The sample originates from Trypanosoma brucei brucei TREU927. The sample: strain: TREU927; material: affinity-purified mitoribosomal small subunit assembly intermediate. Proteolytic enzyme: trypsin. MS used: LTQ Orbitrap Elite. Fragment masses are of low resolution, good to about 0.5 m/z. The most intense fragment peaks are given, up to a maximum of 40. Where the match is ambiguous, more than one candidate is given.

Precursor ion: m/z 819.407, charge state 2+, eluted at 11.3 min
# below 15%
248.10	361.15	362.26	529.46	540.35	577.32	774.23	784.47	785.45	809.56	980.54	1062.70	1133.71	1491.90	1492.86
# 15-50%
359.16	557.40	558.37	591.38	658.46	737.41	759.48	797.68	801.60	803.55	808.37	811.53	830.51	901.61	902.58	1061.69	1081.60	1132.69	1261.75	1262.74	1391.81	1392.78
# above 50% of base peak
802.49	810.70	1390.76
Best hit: RSTVITTAAC(cam)AEETK
Confidence: 99%
Close rivals: n/a
Mods: carbamidomethylation on C10
Chemical formula: C66H116N20O26S
Matched intensity: 64%
Bonds covered: 10 of 14
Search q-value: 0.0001
Protein match: Uncharacterized protein (Tb04.1D20.370, Q57Y20)
Taxon: Trypanosoma brucei
Neutral mass: 1636.799 Da
Explained peaks:
* 248.10 = y2
* 529.46 = a5
* 540.35 = b5-NH3
* 557.40 = b5
* 577.32 = y5
* 658.46 = b6
* 737.41 = y6
* 759.48 = b7
* 808.37 = y7
* 809.56 = y7 isotope
* 810.70 = precursor-H2O 2+
* 830.51 = b8
* 901.61 = b9
* 902.58 = b9 isotope
* 980.54 = y9
* 1061.69 = b10
* 1062.70 = b10 isotope
* 1081.60 = y10
* 1132.69 = b11
* 1133.71 = b11 isotope
* 1261.75 = b12
* 1262.74 = b12 isotope
* 1390.76 = b13
* 1391.81 = b13 isotope
* 1491.90 = b14
* 1492.86 = b14 isotope